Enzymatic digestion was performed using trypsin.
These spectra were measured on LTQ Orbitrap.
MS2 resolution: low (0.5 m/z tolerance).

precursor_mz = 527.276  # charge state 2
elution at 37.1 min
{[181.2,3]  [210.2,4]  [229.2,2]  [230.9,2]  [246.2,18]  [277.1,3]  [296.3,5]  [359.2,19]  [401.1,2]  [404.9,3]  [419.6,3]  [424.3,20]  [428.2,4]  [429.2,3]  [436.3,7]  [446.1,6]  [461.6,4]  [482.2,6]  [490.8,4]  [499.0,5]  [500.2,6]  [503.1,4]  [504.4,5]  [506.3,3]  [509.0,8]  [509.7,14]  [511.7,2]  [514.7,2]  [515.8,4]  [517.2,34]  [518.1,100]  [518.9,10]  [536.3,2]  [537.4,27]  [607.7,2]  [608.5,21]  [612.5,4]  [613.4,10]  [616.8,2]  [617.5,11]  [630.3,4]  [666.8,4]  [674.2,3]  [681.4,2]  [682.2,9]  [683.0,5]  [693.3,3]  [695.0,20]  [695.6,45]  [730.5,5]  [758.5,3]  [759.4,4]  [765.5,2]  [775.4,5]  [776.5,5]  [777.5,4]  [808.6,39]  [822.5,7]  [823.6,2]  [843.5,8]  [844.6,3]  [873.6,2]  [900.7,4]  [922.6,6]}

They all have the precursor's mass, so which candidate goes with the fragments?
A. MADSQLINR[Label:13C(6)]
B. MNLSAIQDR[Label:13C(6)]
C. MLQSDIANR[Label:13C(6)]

The peptide is MNLSAIQDR[Label:13C(6)] (B).

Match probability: 0.99
Interpreted peaks: 181.2 y_1, 229.2 b_2-NH3, 246.2 b_2, 296.3 y_2, 359.2 b_3, 424.3 y_3, 428.2 b_4-H2O, 500.2 b_5-NH3, 517.2 b_5, 518.1 precursor-H2O(2+), 537.4 y_4, 608.5 y_5, 612.5 b_6-H2O, 613.4 b_6-NH3, 630.3 b_6, 695.6 y_6, 730.5 a_7, 758.5 b_7, 808.6 y_7, 873.6 b_8, 922.6 y_8